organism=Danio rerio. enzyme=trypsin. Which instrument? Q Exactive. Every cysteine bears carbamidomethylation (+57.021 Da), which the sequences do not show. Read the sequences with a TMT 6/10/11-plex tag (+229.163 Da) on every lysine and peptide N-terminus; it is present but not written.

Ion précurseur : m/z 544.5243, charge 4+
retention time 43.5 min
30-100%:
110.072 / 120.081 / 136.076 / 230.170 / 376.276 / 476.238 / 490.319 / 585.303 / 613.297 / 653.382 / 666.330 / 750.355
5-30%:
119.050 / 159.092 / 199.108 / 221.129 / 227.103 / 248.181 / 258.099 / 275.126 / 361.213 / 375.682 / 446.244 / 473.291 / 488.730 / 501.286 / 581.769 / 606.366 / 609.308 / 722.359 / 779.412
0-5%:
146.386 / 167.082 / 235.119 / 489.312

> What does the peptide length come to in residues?
It contains 13 residues.

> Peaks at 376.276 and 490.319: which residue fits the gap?
The gap equals 114.043 and corresponds to asparagine (N), which has a residue mass of 114.043.

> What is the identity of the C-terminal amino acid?
That is lysine (K).

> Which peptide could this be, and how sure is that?
MDHHPEWFNVYNK, almost certain, 99%

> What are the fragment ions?
- 376.276: y1
- 490.319: y2
- 653.382: y3
- 361.213: b1
- 476.238: b2
- 613.297: b3
- 750.355: b4
- 375.682: b4++
- 488.730: b6++
- 581.769: b7++
- 473.291: y2-NH3
- 585.303: a3
- 722.359: a4
- 199.108: PE-CO internal
- 227.103: PE internal
- 235.119: HP internal
- 275.126: HH internal
- 110.072: immonium H
- 120.081: immonium F
- 136.076: immonium Y
- 159.092: immonium W
- 230.170: cleaved tag